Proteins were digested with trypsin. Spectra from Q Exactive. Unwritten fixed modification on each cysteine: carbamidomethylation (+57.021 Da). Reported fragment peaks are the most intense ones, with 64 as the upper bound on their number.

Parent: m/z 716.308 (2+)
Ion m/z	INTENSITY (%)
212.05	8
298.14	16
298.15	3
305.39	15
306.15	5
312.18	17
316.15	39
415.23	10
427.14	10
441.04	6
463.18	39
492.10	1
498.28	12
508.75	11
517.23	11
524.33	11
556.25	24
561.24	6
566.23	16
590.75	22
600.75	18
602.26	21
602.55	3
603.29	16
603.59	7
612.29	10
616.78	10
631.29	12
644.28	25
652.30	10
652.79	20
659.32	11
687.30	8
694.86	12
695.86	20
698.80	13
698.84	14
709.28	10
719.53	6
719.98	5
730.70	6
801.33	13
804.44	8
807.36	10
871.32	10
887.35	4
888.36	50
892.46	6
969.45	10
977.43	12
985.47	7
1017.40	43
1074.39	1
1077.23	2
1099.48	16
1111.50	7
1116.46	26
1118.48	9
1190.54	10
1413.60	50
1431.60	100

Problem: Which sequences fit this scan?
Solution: ESVVESNMEN(+0.98)HR
Certainty: 95%

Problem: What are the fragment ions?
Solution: 298.14 [b3-H2O], 312.18 [y2], 316.15 [b3], 415.23 [b4], 556.25 [y4], 631.29 [b6], 687.30 [y5], 801.33 [y6], 871.32 [y7-NH3], 888.36 [y7], 1017.40 [y8], 1116.46 [y9]

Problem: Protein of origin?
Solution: RIB72 protein (CHLRE_02g091700v5, Q8LKK4), residues 104 to 115.

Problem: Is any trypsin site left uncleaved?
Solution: No.

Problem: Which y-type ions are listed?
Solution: y2, y4, y5, y6, y7, y8 and y9.

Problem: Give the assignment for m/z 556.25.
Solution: Ion: y4. m/z: 556.25. Corresponds to the last 4 residues (ENHR), charge 1+.